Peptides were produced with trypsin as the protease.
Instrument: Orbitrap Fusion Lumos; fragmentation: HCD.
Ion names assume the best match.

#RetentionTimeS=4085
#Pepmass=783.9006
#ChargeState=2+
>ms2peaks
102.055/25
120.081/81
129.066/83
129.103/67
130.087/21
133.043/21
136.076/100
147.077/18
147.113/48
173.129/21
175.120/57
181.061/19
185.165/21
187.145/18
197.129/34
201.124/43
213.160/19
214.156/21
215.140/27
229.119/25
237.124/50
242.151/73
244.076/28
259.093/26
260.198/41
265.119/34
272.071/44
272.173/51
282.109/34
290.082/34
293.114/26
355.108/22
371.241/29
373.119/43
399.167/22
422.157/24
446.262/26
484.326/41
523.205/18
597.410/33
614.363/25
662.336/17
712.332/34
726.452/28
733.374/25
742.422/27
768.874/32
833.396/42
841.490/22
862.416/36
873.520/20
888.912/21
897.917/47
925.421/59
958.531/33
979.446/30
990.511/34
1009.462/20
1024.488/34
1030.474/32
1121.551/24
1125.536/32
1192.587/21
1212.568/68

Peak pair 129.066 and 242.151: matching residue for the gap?
The peaks are 113.085 apart, matching leucine or isoleucine (L/I) with residue mass 113.084.

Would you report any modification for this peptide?
Yes, modified as follows: carbamidomethylation on C8.

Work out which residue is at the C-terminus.
R, that is, arginine.

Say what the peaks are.
175.120 y(1) +R, 925.421 y(7), 1024.488 y(8) +V, 1125.536 y(9) +T, 1212.568 y(10) +S, 129.066 b(2) +AG, 242.151 b(3) +L, 214.156 a(3), 133.043 C(cam) immonium, 136.076 Y immonium

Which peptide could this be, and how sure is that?
AGLLSTVC[Carbamidomethyl]NYVVDR [99%]
Further peaks fit a co-eluting peptide: EC[Carbamidomethyl]TYEEIC[Carbamidomethyl]AAMKEASEGELK (3+, m/z 783.34): 147.113 y(1), 260.198 y(2), 290.082 b(2), 446.262 y(4), 662.336 y(6), 733.374 y(7), 862.416 y(8), 990.511 y(9), 1121.551 y(10), 1192.587 y(11)